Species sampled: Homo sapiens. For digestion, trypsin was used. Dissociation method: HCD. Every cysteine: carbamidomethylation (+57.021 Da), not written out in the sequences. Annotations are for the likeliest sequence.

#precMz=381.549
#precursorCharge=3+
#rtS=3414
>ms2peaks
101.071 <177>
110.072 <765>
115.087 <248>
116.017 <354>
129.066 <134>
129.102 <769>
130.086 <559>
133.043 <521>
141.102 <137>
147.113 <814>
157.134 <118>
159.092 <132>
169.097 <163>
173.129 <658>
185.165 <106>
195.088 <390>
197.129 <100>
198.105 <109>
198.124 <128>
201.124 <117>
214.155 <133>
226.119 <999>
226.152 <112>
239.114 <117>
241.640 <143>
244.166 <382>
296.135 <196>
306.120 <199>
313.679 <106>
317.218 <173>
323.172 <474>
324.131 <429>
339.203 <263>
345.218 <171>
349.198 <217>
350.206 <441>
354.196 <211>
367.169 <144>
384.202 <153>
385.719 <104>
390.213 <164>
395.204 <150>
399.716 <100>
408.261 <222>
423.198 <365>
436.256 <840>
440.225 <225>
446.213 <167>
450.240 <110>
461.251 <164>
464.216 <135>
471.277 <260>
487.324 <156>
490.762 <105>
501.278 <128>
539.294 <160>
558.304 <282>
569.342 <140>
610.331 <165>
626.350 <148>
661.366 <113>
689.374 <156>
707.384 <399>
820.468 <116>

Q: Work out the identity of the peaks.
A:
| m/z | ion |
|---|---|
| 147.113 | y1 +K |
| 244.166 | y2 +P |
| 241.640 | y4²⁺ +HT |
| 539.294 | y5 +G |
| 610.331 | y6 +A |
| 707.384 | y7 +P |
| 354.196 | y7²⁺ |
| 820.468 | y8 +L |
| 349.198 | y10³⁺ +PQ |
| 323.172 | b3 +PPQ |
| 436.256 | b4 +L |
| 661.366 | b7 +PAG |
| 399.716 | b8²⁺ +H |
| 450.240 | b9²⁺ +T |
| 129.102 | y1-H2O |
| 130.086 | y1-NH3 |
| 689.374 | y7-H2O |
| 408.261 | a4 |
| 226.119 | int. PAG |
| 296.135 | int. GHT |
| 339.203 | int. PQL |
| 101.071 | immonium Q |
| 110.072 | immonium H |

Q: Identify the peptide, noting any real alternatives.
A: PPQLPAGHTPK (confident, 99%)